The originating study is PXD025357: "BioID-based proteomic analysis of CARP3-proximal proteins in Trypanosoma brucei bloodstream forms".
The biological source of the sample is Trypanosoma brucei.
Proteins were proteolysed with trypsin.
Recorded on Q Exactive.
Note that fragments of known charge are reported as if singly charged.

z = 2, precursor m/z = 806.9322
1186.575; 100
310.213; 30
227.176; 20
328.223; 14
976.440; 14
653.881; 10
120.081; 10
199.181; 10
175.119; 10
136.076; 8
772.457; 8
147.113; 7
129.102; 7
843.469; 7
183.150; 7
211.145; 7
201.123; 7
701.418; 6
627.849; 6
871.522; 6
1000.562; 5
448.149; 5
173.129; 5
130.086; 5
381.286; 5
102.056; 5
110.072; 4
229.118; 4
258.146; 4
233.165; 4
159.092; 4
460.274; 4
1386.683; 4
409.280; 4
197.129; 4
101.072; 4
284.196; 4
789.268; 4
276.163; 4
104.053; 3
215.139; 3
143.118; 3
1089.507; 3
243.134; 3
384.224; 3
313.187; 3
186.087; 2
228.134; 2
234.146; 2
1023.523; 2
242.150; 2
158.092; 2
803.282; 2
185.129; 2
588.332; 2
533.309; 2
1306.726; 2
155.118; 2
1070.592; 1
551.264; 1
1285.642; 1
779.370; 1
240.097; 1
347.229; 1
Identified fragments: y1 +R at 175.119; y7 at 976.440; y9 +PL at 1186.575; y10 +V at 1285.642; y11 +T at 1386.683; b2 +LL at 227.176; b3 +T at 328.223; y1-17 at 158.092; b3-18 at 310.213; b4-18 at 409.280; a2 at 199.181; internal TV-28 at 173.129; internal PL-28 at 183.150; internal VP at 197.129; internal TV at 201.123; internal PL at 211.145; internal LT at 215.139; imm. M at 104.053; imm. F at 120.081; imm. Y at 136.076
Rank 1: LLTVPLSC(cam)MIFYR
Est. probability: 0.99
Calculated mass: 1611.8517 Da | Intensity explained: 62% | Organism: Trypanosoma brucei | Precursor neutral mass: 1611.850 Da | Order taken from the database: P5-L6, S7-Y12